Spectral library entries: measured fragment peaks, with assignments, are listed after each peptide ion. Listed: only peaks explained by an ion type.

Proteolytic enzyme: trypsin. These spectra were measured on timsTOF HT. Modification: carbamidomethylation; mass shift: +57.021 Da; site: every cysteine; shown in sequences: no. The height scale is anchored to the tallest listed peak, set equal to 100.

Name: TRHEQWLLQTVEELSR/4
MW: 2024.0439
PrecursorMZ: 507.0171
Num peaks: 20
375.234 10 y3
504.277 24 y4
524.257 8 b4
532.788 16 b8(2+)
533.291 21 b8(2+) iso1
541.310 6 internal QWLL
615.308 29 y5-H2O
633.319 100 y5
638.823 16 b10-NH3(2+)
647.335 13 b10(2+)
652.311 25 b5
732.393 11 y6
810.401 25 a6
833.421 6 y7
838.399 57 b6
923.479 6 a7
951.483 98 b7
1064.575 6 b8
1192.622 21 b9
1275.665 36 b10-H2O
Confidence: 99%

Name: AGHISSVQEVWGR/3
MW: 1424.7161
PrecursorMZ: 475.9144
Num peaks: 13
266.129 11 b3
379.205 13 b4
418.219 100 y3
466.235 17 b5
517.293 14 y4
535.264 29 b6-H2O
553.280 23 b6
634.332 17 b7-H2O
646.334 87 y5
652.345 29 b7
774.403 11 y6
909.435 30 b9
1008.510 11 b10
Confidence: 99%